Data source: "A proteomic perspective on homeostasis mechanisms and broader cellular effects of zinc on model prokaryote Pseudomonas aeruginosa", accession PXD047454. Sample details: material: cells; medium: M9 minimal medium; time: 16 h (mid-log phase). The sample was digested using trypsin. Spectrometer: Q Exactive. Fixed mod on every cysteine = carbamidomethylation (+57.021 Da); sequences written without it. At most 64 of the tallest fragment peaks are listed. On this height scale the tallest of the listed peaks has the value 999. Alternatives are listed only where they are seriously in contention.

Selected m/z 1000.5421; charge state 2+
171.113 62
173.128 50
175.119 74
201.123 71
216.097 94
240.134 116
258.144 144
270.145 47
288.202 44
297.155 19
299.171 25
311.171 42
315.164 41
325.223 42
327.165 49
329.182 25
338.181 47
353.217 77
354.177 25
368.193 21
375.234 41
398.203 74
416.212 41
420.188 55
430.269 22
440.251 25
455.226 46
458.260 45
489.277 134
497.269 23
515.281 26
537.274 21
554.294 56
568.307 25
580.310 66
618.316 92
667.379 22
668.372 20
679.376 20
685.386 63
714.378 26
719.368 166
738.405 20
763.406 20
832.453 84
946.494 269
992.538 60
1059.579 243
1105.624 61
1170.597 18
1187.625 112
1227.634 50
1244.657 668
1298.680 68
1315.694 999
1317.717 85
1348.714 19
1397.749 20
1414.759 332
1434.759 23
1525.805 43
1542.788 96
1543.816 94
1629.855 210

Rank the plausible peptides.
GLSLSQVAGQLNLTENSLR
Match probability: 99%
Close rivals: none in contention

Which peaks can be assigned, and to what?
171.113 -> b(2), 173.128 -> internal LS-CO, 175.119 -> y(1), 201.123 -> internal LS, 216.097 -> internal SQ, 240.134 -> b(3)-H2O, 258.144 -> b(3), 288.202 -> y(2), 297.155 -> internal SQV-H2O, 299.171 -> internal QVA, 311.171 -> internal LSQ-H2O, 315.164 -> internal SQV, 329.182 -> internal LSQ, 353.217 -> b(4)-H2O, 375.234 -> y(3), 416.212 -> internal SLSQ, 440.251 -> b(5)-H2O, 458.260 -> b(5), 489.277 -> y(4), 568.307 -> b(6)-H2O, 618.316 -> y(5), 667.379 -> b(7)-H2O, 685.386 -> b(7), 719.368 -> y(6), 763.406 -> y(14)-NH3++, 832.453 -> y(7), 946.494 -> y(8), 1059.579 -> y(9), 1187.625 -> y(10), 1227.634 -> y(11)-NH3, 1244.657 -> y(11), 1315.694 -> y(12), 1414.759 -> y(13), 1525.805 -> y(14)-NH3, 1629.855 -> y(15)

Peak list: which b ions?
b2, b3, b5 and b7.

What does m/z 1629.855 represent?
At m/z 1629.855 the ion is y(15), which denotes the last 15 residues (SQVAGQLNLTENSLR), charge 1+.

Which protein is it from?
HTH cro/C1-type domain-containing protein (PA3804, Q9HXJ3), residues 30 to 48.

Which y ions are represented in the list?
y1, y2, y3, y4, y5, y6, y7, y8, y9, y10, y11, y12, y13 and y15.